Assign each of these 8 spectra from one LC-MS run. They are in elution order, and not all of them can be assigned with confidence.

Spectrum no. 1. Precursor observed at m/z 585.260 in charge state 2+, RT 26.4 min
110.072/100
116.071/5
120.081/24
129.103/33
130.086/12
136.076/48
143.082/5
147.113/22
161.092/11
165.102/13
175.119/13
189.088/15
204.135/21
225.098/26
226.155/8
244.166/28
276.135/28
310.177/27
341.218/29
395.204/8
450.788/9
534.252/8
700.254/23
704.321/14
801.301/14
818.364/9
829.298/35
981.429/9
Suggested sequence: TSYNPDEPPK and a sodium ion in place of a proton (+21.982 Da), position not fixed by the fragments (confidence 0.90)
Peak identities:
- 129.10: y1-H2O
- 130.09: y1-NH3
- 136.08: immonium Y
- 147.11: y1
- 161.09: a2
- 189.09: b2
- 226.16: y2-H2O
- 244.17: y2
- 341.22: y3
- 700.25: b6
- 704.32: y6
- 801.30: a7
- 818.36: y7
- 829.30: b7
- 981.43: y8

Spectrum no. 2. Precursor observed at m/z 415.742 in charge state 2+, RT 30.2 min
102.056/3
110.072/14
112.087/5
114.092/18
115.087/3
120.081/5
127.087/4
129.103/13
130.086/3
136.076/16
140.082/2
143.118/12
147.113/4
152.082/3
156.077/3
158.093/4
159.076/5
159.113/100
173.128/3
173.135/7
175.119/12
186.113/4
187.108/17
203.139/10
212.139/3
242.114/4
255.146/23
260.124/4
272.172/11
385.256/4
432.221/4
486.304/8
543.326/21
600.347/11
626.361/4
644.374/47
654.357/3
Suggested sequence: SVTGTLPR (confidence 0.99)
Peak identities:
- 112.09: immonium R-NH3
- 158.09: y1-NH3
- 159.08: internal TG
- 159.11: a2
- 175.12: y1
- 187.11: b2
- 242.11: internal TGT-H2O
- 255.15: y2-NH3
- 260.12: internal TGT
- 272.17: y2
- 385.26: y3
- 486.30: y4
- 543.33: y5
- 626.36: y6-H2O
- 644.37: y6

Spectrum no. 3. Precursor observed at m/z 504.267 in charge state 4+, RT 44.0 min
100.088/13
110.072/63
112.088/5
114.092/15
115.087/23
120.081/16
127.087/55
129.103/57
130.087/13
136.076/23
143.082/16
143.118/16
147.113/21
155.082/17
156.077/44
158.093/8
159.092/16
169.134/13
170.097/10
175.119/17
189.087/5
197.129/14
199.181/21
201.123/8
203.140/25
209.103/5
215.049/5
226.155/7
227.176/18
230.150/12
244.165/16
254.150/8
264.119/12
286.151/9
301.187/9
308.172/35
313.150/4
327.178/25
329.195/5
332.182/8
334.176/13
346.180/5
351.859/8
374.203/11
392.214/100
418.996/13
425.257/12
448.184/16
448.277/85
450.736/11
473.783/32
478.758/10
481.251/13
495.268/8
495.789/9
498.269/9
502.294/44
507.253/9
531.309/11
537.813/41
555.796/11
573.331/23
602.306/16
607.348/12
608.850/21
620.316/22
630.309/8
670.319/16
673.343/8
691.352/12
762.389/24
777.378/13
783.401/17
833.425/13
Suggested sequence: VAHPNTAAAAGPVVRPC[+57.0215]P[+15.9949]GR (confidence 0.45); or VAHPNTAAAAGPVVRP[+15.9949]C[+57.0215]PGR (confidence 0.25); or none of these (confidence 0.30)
Peak identities, assuming the first:
- 110.07: immonium H
- 112.09: immonium R-NH3
- 143.12: a2
- 158.09: y1-NH3
- 175.12: y1
- 254.15: internal GPV
- 308.17: b3
- 313.15: internal PNT
- 327.18: y3-H2O
- 346.18: b7^2
- 351.86: y9^3
- 478.76: y8^2
- 481.25: b11^2
- 555.80: y10^2
- 602.31: b6-H2O
- 620.32: b6
- 673.34: b7-H2O
- 691.35: b7
- 762.39: b8
- 833.43: b9

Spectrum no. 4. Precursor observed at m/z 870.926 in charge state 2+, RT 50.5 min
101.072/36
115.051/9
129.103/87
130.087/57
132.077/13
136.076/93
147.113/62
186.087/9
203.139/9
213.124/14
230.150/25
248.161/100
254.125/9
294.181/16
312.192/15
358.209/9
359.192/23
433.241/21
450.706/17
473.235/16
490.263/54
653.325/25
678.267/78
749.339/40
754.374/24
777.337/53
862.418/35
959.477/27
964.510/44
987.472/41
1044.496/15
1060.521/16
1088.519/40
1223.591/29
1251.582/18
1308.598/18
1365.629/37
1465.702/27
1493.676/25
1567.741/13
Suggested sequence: C[+57.0215]YTN[-17.0265]RVPLTYGGQTK (confidence 0.70); or none of these (confidence 0.30)
Peak identities:
- 101.07: immonium Q
- 115.05: internal GG
- 129.10: y1-H2O
- 130.09: y1-NH3
- 136.08: immonium Y
- 147.11: y1
- 186.09: internal GQ
- 230.15: y2-H2O
- 248.16: y2
- 254.13: internal N[-17.0265]R
- 294.18: internal PLT-H2O
- 312.19: internal PLT
- 358.21: y3-H2O
- 359.19: y3-NH3
- 433.24: y4
- 473.24: y5-NH3
- 490.26: y5
- 653.33: y6
- 678.27: b5
- 749.34: a6
- 754.37: y7
- 777.34: b6
- 862.42: p-NH3^2
- 959.48: a8
- 964.51: y9
- 987.47: b8
- 1060.52: a9
- 1088.52: b9
- 1223.59: a10
- 1251.58: b10
- 1308.60: b11
- 1365.63: b12
- 1493.68: b13

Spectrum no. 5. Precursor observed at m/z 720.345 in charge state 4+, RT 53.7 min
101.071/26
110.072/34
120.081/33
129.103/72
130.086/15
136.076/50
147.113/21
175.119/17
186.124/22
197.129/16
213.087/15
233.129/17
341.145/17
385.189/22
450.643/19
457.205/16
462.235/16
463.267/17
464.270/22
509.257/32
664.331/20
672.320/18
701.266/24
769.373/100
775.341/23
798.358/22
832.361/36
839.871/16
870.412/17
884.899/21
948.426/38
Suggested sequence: [+57.0215]-REEC[+57.0215]SIPVC[+57.0215]GGHGVTAQLTPYSSSTK (confidence 0.30); or none of these (confidence 0.70)
Peak identities:
- 101.07: immonium Q
- 110.07: immonium H
- 129.10: y1-H2O
- 130.09: y1-NH3
- 136.08: immonium Y
- 147.11: y1
- 197.13: internal PV
- 385.19: y7^2
- 509.26: y5
- 672.32: y6
- 701.27: b5-H2O
- 769.37: y7
- 798.36: b14^2
- 832.36: b6
- 839.87: b15-H2O^2
- 870.41: y8
- 948.43: b17^2

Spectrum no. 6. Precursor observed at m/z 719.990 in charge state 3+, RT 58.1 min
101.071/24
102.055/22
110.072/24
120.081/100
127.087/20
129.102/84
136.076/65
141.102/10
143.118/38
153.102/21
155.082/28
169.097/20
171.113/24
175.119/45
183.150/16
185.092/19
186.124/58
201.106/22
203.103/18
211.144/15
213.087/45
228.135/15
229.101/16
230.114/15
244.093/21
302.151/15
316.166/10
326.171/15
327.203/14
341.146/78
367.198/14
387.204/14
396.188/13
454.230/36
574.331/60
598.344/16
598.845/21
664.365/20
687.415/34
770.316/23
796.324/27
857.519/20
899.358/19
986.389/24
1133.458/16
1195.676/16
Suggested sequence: LPDQLPMTEFSEGDNH[+57.0215]DR (confidence 0.60); or LPDQLPMTEFSEGD[+57.0215]NHDR (confidence 0.10); or LPDQLPMTEFSEGDNHD[+57.0215]R (confidence 0.05); or none of these (confidence 0.25)
Peak identities, assuming the first:
- 101.07: immonium Q
- 102.06: immonium E
- 110.07: immonium H
- 120.08: immonium F
- 175.12: y1
- 183.15: a2
- 211.14: b2
- 326.17: b3
- 341.15: internal PDQ
- 454.23: b4
- 664.37: b6
- 770.32: y6
- 796.32: y13^2
- 899.36: y7
- 986.39: y8
- 1133.46: y9

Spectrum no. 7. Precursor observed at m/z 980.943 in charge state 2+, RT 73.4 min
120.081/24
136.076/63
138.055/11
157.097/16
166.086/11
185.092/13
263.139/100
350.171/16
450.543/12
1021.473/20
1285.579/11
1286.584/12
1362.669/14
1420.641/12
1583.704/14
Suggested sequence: FFTREPQDTYYYSPF (confidence 0.90)
Peak identities:
- 120.08: immonium F
- 136.08: immonium Y
- 157.10: internal SP-CO
- 166.09: y1
- 185.09: internal SP
- 263.14: y2
- 350.17: y3
- 1021.47: b8
- 1285.58: b10
- 1286.58: b10 iso1

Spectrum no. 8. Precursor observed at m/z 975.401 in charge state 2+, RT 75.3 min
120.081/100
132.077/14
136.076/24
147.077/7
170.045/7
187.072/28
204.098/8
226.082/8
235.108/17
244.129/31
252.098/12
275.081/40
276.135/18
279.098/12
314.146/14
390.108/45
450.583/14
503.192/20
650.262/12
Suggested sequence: NC[+57.0215]DLFEEVGEYDFQNA (confidence 0.90)
Peak identities:
- 120.08: immonium F
- 136.08: immonium Y
- 187.07: y2-NH3
- 204.10: y2
- 275.08: b2
- 276.14: internal FQ
- 279.10: internal YD
- 314.15: y3-H2O
- 390.11: b3
- 503.19: b4
- 650.26: b5

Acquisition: Sample from Equus caballus. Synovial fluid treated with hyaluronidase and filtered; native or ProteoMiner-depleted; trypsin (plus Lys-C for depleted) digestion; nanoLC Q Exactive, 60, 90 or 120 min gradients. The sample: material: synovial fluid; extract: ProteoMiner depleted. Digestion was done with trypsin. Acquisition instrument: Q Exactive.